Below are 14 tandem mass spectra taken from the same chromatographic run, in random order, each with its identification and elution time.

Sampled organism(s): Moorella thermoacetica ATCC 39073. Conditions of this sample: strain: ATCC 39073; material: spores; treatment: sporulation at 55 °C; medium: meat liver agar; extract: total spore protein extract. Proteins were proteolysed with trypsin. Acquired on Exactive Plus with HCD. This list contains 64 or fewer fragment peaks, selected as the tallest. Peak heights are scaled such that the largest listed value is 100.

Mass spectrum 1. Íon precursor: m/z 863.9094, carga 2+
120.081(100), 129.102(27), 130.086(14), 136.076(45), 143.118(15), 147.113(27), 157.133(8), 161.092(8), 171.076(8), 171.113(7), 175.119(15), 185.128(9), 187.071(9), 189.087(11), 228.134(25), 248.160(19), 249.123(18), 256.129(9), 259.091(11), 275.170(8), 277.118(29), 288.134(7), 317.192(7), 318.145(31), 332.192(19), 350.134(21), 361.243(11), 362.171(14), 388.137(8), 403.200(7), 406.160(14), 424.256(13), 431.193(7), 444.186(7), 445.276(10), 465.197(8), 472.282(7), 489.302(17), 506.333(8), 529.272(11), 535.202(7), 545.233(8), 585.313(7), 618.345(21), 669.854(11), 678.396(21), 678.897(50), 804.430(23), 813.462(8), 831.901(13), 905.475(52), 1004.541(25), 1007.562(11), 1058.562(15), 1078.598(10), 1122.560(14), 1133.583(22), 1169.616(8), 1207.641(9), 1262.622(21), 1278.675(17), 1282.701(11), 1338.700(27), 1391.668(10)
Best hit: STFEEEVTWEQITK [very high, 99%]
Peak identities: imm(F) = 120.081; y1-H2O = 129.102; y1-NH3 = 130.086; y1 = 147.113; a2 = 161.092; b2-H2O = 171.076; b2 = 189.087; y2 = 248.160; int. TF = 249.123; int. EE = 259.091; int. FE = 277.118; int. TW = 288.134; b3-H2O = 318.145; y3 = 361.243; int. EEE = 388.137; int. FEE = 406.160; int. WEQ = 444.186; b4 = 465.197; y4 = 489.302; int. FEEE = 535.202; int. TWEQ = 545.233; y5 = 618.345; y6 = 804.430; y7 = 905.475; y8 = 1004.541; y9 = 1133.583; y10 = 1262.622; y11 = 1391.668
Elution time: 60.1 minutes

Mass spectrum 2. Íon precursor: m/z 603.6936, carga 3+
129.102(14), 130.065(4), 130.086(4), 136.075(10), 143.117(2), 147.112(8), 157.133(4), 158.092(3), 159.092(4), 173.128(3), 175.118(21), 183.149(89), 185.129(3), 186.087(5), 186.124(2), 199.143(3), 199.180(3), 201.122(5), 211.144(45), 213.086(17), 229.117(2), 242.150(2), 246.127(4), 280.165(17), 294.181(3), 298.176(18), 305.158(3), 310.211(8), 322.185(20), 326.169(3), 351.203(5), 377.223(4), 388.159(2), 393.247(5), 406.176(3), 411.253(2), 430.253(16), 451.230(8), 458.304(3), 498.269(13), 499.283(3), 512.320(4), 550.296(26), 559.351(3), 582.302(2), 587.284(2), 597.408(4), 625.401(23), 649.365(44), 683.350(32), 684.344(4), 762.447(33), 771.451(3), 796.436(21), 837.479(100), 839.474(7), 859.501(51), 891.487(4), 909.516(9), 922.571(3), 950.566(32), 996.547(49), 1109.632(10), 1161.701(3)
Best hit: LRELLPDLPLVVEFR [very high, 99%]
Peak identities: y1-NH3 = 158.092; y1 = 175.118; int. LP-CO = 183.149; int. VV = 199.143; int. DL-CO = 201.122; int. LP = 211.144; int. PD = 213.086; int. DL = 229.117; y2-NH3 = 305.158; int. PLV = 310.211; y2 = 322.185; int. LPD = 326.169; y7²⁺ = 430.253; y3 = 451.230; b4 = 512.320; y4 = 550.296; a5 = 597.408; b5 = 625.401; y5 = 649.365; y6 = 762.447; b7 = 837.479; y7 = 859.501; a8 = 922.571; b8 = 950.566
Elution time: 79.8 minutes

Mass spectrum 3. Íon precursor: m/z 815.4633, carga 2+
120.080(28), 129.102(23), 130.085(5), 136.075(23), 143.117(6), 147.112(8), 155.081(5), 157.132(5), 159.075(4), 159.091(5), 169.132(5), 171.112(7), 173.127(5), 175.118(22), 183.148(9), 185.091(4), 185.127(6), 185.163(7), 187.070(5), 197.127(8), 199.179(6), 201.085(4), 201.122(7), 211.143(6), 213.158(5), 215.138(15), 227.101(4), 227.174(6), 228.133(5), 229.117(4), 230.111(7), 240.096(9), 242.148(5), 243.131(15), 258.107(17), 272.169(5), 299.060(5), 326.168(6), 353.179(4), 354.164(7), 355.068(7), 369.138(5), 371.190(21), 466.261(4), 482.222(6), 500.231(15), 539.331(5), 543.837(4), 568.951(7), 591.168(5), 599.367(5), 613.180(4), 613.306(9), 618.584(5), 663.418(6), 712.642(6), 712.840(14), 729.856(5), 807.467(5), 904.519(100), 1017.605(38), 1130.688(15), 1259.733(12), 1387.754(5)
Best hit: LEQEILPSLLATFR [very high, 99%]
Peak identities: imm(F) = 120.080; int. LA-CO = 157.132; int. SL-CO = 173.127; y1 = 175.118; int. LP-CO = 183.148; int. PS = 185.091; int. LA = 185.127; int. IL-CO = 199.179; int. SL = 201.122; int. LP = 211.143; a2 = 215.138; int. IL = 227.174; int. EQ-CO = 230.111; int. EQ-H2O = 240.096; b2 = 243.131; int. EQ = 258.107; b3-H2O = 353.179; b3-NH3 = 354.164; b3 = 371.190; b4-H2O = 482.222; b4 = 500.231; y7 = 807.467; y8 = 904.519; y9 = 1017.605; y10 = 1130.688; y11 = 1259.733
Elution time: 83.1 minutes

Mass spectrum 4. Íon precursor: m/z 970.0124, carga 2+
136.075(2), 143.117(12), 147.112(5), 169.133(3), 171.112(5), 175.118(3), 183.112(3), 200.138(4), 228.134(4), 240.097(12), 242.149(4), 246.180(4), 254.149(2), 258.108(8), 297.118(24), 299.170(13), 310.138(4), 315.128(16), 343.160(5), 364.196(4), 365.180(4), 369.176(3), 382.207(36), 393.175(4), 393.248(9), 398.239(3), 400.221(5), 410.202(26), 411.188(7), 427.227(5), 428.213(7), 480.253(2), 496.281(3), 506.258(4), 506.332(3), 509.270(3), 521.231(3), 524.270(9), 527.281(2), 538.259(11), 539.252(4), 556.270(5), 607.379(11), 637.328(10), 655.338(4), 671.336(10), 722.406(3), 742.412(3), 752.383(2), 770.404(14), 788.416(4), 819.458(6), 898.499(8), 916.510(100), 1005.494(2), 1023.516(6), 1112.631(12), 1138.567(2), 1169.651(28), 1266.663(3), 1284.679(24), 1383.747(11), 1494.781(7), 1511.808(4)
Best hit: EQGIQVDGPVPPDTIFVK [very high, 99%]
Peak identities: int. GI-CO = 143.117; y1 = 147.112; int. GI = 171.112; int. QV-CO = 200.138; int. QV = 228.134; b2-H2O = 240.097; int. IQ = 242.149; y2 = 246.180; int. GPV = 254.149; b2 = 258.108; b3-H2O = 297.118; int. QGI = 299.170; int. PPD = 310.138; b3 = 315.128; int. QVD = 343.160; int. VDGP = 369.176; y3 = 393.248; int. GIQV = 398.239; a4 = 400.221; b4-H2O = 410.202; b4-NH3 = 411.188; int. QGIQ = 427.227; b4 = 428.213; int. PVPPD = 506.258; y4 = 506.332; int. PPDTI = 524.270; b5-H2O = 538.259; b5 = 556.270; y5 = 607.379; b6-H2O = 637.328; b6 = 655.338; int. PPDTIF = 671.336; y6 = 722.406; y7 = 819.458; y8-H2O = 898.499; y8 = 916.510; b10-H2O = 1005.494; b10 = 1023.516; y10 = 1112.631; y11 = 1169.651; y12-H2O = 1266.663; y12 = 1284.679; y13 = 1383.747; y14-NH3 = 1494.781; y14 = 1511.808
Elution time: 61.3 minutes

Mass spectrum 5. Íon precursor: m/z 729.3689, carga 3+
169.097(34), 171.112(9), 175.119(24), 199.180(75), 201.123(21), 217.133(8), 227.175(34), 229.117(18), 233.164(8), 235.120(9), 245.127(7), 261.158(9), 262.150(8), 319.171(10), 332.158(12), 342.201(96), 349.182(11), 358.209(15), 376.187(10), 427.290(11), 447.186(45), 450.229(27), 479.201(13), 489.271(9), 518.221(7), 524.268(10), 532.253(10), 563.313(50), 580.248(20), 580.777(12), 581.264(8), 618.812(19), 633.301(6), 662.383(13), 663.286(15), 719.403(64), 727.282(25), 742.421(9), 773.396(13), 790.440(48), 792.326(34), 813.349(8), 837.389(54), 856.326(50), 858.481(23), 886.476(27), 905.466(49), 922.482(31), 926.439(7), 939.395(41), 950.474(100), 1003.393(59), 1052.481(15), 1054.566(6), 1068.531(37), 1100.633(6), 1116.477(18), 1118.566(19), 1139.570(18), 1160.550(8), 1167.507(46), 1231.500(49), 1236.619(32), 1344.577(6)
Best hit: RLM[Oxidation]DTFGLPAYDAGVITSSR [very high, 99%]
Peak identities: y1 = 175.119; y2-NH3 = 245.127; y2 = 262.150; y3-NH3 = 332.158; y3 = 349.182; int. PAYD = 447.186; y4 = 450.229; int. PAYDA = 518.221; b9²⁺ = 524.268; b4 = 532.253; y5 = 563.313; y12²⁺ = 618.812; b5 = 633.301; y6 = 662.383; y7 = 719.403; b7-CH4SO = 773.396; y8 = 790.440; b7 = 837.389; b8-CH4SO = 886.476; y9 = 905.466; a8 = 922.482; b8 = 950.474; b10-CH4SO = 1054.566; y10 = 1068.531; b10 = 1118.566; y11 = 1139.570; y12 = 1236.619
Elution time: 59.0 minutes

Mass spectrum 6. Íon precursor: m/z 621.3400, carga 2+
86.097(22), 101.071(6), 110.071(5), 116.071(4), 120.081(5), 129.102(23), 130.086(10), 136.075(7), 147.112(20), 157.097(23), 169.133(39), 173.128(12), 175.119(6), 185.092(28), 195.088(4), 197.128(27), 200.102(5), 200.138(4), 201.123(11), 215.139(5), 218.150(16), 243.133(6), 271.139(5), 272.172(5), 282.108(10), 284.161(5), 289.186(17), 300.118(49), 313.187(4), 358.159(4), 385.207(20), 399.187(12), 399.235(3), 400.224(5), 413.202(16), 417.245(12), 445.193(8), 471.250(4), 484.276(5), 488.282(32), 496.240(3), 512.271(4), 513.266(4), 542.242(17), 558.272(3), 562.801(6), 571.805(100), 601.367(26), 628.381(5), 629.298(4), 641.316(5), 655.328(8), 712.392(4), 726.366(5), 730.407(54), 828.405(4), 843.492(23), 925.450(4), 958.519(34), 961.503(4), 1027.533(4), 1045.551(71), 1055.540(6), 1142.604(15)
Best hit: VPSDIEIAQAAK [very high, 99%]
Peak identities: imm(L/I) = 86.097; imm(Q) = 101.071; y1-H2O = 129.102; y1-NH3 = 130.086; y1 = 147.112; int. PS-CO = 157.097; a2 = 169.133; int. PS = 185.092; b2 = 197.128; int. AQ = 200.102; y2-H2O = 200.138; y2-NH3 = 201.123; int. IE-CO = 215.139; y2 = 218.150; int. IE = 243.133; int. AQA = 271.139; int. PSD-H2O = 282.108; b3 = 284.161; y3 = 289.186; int. PSD = 300.118; int. IAQ = 313.187; int. DIE = 358.159; b4 = 399.187; y4-H2O = 399.235; int. PSDI = 413.202; y4 = 417.245; int. SDIE = 445.193; a5 = 484.276; y5 = 488.282; b5 = 512.271; int. PSDIE = 542.242; y11-H2O²⁺ = 562.801; y11²⁺ = 571.805; y6 = 601.367; b6 = 641.316; int. PSDIEI = 655.328; y7-H2O = 712.392; y7 = 730.407; y8 = 843.492; y9 = 958.519; y10-H2O = 1027.533; y10 = 1045.551; y11 = 1142.604
Elution time: 38.5 minutes

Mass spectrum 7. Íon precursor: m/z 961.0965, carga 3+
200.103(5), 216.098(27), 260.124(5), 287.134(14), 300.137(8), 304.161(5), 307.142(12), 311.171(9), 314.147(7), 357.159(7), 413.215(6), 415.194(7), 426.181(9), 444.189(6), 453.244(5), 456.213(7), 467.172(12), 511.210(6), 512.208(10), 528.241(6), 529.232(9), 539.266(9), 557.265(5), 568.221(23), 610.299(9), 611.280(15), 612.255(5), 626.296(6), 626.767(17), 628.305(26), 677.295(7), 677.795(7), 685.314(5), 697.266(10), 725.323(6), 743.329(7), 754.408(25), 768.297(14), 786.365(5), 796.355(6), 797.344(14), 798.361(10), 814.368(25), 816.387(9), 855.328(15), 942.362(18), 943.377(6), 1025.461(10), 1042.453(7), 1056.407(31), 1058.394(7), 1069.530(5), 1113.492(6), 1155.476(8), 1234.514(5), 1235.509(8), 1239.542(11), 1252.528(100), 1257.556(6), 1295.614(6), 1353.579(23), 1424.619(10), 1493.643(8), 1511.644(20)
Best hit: SQAQNVDAPMAGSISATPVNSSAETC[Carbamidomethyl]C[Carbamidomethyl]K [very high, 99%]
Peak identities: int. QA = 200.103; b2 = 216.098; int. SAT = 260.124; b3 = 287.134; int. APM = 300.137; y2 = 307.142; int. PVN = 311.171; int. AQN = 314.147; int. PMAG = 357.159; int. AQNV = 413.215; b4 = 415.194; int. PMAGS = 444.189; y3 = 467.172; b5-NH3 = 512.208; b5 = 529.232; y4 = 568.221; b6-H2O = 610.299; b6-NH3 = 611.280; y11²⁺ = 626.767; b6 = 628.305; y12²⁺ = 677.295; y12²⁺ isotope = 677.795; y5 = 697.266; b7-H2O = 725.323; b7 = 743.329; y6 = 768.297; b8-H2O = 796.355; b8-NH3 = 797.344; b8 = 814.368; y7 = 855.328; y8 = 942.362; y20-H2O²⁺ = 1025.461; b10 = 1042.453; y9 = 1056.407; b11 = 1113.492; y10 = 1155.476; y11-H2O = 1234.514; y11-NH3 = 1235.509; b13-H2O = 1239.542; y11 = 1252.528; b13 = 1257.556; y12 = 1353.579; y13 = 1424.619; y14-H2O = 1493.643; y14 = 1511.644
Elution time: 42.4 minutes

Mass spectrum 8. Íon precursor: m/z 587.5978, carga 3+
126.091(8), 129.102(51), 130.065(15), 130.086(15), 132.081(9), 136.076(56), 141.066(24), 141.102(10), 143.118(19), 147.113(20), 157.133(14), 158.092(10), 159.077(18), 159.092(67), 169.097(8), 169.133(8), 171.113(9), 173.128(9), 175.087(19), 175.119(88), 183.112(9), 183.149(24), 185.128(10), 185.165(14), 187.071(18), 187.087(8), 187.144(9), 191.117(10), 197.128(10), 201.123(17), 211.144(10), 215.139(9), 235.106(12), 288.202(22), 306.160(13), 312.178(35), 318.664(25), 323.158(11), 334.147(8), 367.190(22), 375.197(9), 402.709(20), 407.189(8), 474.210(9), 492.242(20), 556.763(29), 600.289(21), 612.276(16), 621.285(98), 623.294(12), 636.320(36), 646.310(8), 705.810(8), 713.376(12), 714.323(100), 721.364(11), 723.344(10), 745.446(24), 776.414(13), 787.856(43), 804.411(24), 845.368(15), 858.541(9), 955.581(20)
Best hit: ADFWEEAWREEHR [very high, 99%]
Peak identities: y1-NH3 = 158.092; a2 = 159.077; imm(W) = 159.092; y1 = 175.119; b2 = 187.071; y2 = 312.178; y7²⁺ = 492.242; y8²⁺ = 556.763; y9-H2O²⁺ = 612.276; y9²⁺ = 621.285; y10-NH3²⁺ = 705.810; y10²⁺ = 714.323; y11²⁺ = 787.856; y12²⁺ = 845.368
Elution time: 53.0 minutes

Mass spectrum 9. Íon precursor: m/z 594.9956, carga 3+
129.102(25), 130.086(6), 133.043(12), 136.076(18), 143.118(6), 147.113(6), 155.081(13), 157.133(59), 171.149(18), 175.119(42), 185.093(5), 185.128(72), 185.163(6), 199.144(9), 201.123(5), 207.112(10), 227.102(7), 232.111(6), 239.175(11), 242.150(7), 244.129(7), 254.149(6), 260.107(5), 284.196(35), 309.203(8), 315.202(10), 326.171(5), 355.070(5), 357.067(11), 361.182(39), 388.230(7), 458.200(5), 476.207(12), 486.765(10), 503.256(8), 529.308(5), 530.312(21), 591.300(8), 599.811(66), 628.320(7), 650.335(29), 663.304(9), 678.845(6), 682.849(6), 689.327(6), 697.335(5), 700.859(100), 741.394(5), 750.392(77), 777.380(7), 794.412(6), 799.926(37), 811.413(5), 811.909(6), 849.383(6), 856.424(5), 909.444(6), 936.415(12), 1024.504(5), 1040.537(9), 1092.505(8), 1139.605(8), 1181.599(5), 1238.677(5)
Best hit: ALVVTTPEVAAVRDADR [very high, 99%]
Peak identities: a2 = 157.133; int. VV-CO = 171.149; y1 = 175.119; b2 = 185.128; int. VV = 199.144; int. VT = 201.123; int. PE = 227.102; int. VAA = 242.150; b3 = 284.196; int. PEV = 326.171; y3 = 361.182; y4-H2O = 458.200; y4 = 476.207; y9²⁺ = 486.765; y11-NH3²⁺ = 591.300; y11²⁺ = 599.811; y12²⁺ = 650.335; y13²⁺ = 700.859; y14-H2O²⁺ = 741.394; y14²⁺ = 750.392; y15²⁺ = 799.926; y8-NH3 = 856.424; y11-NH3 = 1181.599
Elution time: 43.7 minutes

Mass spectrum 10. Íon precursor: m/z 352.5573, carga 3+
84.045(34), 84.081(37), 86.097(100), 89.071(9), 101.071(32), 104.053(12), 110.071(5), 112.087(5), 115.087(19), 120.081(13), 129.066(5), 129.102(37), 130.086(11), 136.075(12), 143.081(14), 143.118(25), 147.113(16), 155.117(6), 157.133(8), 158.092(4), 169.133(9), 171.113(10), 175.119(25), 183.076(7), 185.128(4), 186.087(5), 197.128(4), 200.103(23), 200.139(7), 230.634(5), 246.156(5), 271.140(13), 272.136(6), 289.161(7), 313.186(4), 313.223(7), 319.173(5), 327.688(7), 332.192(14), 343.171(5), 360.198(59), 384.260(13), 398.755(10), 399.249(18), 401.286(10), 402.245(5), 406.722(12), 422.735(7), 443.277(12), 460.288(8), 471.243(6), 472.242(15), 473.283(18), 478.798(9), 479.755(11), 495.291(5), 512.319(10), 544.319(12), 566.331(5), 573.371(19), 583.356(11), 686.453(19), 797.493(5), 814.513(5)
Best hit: VAAQILKGQK [very high, 99%]
Peak identities: imm(Q-NH3) = 84.045; imm(K-NH3) = 84.081; imm(L/I) = 86.097; imm(Q) = 101.071; y1-H2O = 129.102; y1-NH3 = 130.086; a2 = 143.118; y1 = 147.113; b2 = 171.113; int. AAQ = 271.140; int. AQI = 313.186; y3 = 332.192; y7-NH3²⁺ = 399.249; y8²⁺ = 443.277; y4 = 460.288; y9²⁺ = 478.798; y5 = 573.371; y6 = 686.453; y7-NH3 = 797.493; y7 = 814.513
Probable co-eluting peptide: KAIAQAIANR, 3+, precursor 352.55. Ions: y1 = 175.119; b2 = 200.139; y2 = 289.161; b3 = 313.223; y3 = 360.198; b4 = 384.260; y4 = 473.283; b5 = 512.319; y5 = 544.319; b6 = 583.356
Elution time: 20.0 minutes

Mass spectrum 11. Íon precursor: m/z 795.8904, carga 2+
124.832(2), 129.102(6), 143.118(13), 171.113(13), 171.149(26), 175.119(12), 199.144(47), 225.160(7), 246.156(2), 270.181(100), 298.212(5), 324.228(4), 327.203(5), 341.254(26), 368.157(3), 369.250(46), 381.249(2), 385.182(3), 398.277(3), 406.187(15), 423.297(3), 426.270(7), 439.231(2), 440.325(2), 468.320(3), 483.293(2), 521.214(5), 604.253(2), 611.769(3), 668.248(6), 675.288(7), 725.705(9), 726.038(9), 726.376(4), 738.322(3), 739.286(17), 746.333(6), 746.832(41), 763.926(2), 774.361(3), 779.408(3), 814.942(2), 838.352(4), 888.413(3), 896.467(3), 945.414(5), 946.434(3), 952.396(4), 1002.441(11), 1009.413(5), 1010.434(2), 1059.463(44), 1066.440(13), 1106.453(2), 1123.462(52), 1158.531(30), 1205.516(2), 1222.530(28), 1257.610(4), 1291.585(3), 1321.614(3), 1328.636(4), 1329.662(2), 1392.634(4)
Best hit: VVAVVGGGNVAM[Oxidation]DC[Carbamidomethyl]AR [very high, 99%]
Peak identities: int. VA-CO = 143.118; int. VA = 171.113; a2 = 171.149; y1 = 175.119; b2 = 199.144; y2 = 246.156; b3 = 270.181; int. AVVG = 327.203; a4 = 341.254; b4 = 369.250; y3 = 406.187; a5 = 440.325; b5 = 468.320; y4 = 521.214; y5-CH4SO = 604.253; y12²⁺ = 611.769; y5 = 668.248; y6-CH4SO = 675.288; y6 = 739.286; y7-CH4SO = 774.361; y7 = 838.352; y9-CH4SO = 945.414; y8 = 952.396; y10-CH4SO = 1002.441; y9 = 1009.413; y11-CH4SO = 1059.463; y10 = 1066.440; y11 = 1123.462; y12-CH4SO = 1158.531; y12 = 1222.530; y14-CH4SO = 1328.636; y14 = 1392.634
Elution time: 33.0 minutes

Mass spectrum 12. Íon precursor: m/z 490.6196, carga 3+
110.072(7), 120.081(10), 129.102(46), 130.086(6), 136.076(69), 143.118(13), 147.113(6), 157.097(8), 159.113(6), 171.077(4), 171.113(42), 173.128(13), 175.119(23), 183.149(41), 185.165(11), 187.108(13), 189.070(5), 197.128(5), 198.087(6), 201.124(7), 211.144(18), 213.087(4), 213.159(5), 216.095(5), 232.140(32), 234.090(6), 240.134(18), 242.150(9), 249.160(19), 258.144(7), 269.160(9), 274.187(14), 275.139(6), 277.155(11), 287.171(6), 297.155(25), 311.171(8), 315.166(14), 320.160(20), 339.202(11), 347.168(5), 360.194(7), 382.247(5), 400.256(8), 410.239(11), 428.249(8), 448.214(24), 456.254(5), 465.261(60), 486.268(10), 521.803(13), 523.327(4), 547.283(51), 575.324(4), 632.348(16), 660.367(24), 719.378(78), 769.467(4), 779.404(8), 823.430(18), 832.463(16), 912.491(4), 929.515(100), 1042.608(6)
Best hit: LGASVIPISGGNTKR [very high, 99%]
Peak identities: a2 = 143.118; b2 = 171.113; y1 = 175.119; int. GAS-H2O = 198.087; int. GAS = 216.095; int. ASV-H2O = 240.134; b3 = 242.150; int. ASV = 258.144; b4-H2O = 311.171; int. GASV = 315.166; y7²⁺ = 360.194; a5 = 400.256; b5-H2O = 410.239; b5 = 428.249; y9-H2O²⁺ = 456.254; y9²⁺ = 465.261; y10²⁺ = 521.803; b6-H2O = 523.327; y5 = 575.324; y6 = 632.348; y7 = 719.378; y8 = 832.463; y9-NH3 = 912.491; y9 = 929.515; y10 = 1042.608
Elution time: 36.4 minutes

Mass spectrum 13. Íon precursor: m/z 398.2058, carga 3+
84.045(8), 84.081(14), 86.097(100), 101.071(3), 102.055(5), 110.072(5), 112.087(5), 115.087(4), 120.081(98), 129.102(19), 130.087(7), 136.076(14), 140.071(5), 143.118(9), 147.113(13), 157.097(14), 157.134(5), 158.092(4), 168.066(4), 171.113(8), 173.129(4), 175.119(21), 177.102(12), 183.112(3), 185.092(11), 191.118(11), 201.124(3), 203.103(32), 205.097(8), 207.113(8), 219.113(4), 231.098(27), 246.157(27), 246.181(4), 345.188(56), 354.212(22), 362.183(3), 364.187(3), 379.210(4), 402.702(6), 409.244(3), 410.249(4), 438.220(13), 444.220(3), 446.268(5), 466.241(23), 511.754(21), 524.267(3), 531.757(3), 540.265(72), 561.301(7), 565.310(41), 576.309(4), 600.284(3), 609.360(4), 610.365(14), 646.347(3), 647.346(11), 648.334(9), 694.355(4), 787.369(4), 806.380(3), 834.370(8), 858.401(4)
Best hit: LGFADSRAEAR [very high, 99%]
Peak identities: imm(E-H2O) = 84.045; imm(L/I) = 86.097; imm(E) = 102.055; imm(R-NH3) = 112.087; imm(F) = 120.081; a2 = 143.118; y1-NH3 = 158.092; b2 = 171.113; y1 = 175.119; int. GF-CO = 177.102; int. FA-CO = 191.118; int. GF = 205.097; int. FA = 219.113; y2 = 246.157; y6²⁺ = 345.188; y7²⁺ = 402.702; y8²⁺ = 438.220; int. SRAE = 444.220; y9²⁺ = 511.754; y10-NH3²⁺ = 531.757; y10²⁺ = 540.265; y7-NH3 = 787.369; y8-NH3 = 858.401
Elution time: 26.3 minutes

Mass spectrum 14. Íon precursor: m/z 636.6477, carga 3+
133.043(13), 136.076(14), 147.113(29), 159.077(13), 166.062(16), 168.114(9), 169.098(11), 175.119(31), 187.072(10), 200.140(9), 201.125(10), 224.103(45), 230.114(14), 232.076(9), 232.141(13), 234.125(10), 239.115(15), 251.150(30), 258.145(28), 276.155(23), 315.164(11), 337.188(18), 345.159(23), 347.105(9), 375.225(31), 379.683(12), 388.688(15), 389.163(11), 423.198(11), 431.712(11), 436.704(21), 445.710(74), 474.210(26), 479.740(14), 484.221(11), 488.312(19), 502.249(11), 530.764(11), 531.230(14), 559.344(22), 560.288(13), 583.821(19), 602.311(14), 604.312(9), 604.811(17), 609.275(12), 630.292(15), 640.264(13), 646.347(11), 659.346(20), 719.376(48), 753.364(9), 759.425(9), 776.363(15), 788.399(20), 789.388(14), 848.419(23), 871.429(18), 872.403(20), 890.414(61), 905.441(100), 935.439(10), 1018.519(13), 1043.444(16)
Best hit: IHTHASENLGEC[Carbamidomethyl]ALVEK [very high, 99%]
Peak identities: imm(C(cam)) = 133.043; y1 = 147.113; int. AS = 159.077; int. GE = 187.072; int. C[Carbamidomethyl]A = 232.076; int. HT = 239.115; b2 = 251.150; y2-H2O = 258.145; y2 = 276.155; b6-H2O²⁺ = 315.164; int. C[Carbamidomethyl]AL = 345.159; int. GEC[Carbamidomethyl] = 347.105; y3 = 375.225; b7-H2O²⁺ = 379.683; b7²⁺ = 388.688; b8-H2O²⁺ = 436.704; b8²⁺ = 445.710; y4 = 488.312; b9²⁺ = 502.249; b10²⁺ = 530.764; y5 = 559.344; b5 = 560.288; y6 = 719.376; b7 = 776.363; y7 = 848.419; b8-H2O = 872.403; b8 = 890.414; y8 = 905.441; y9 = 1018.519
Elution time: 30.3 minutes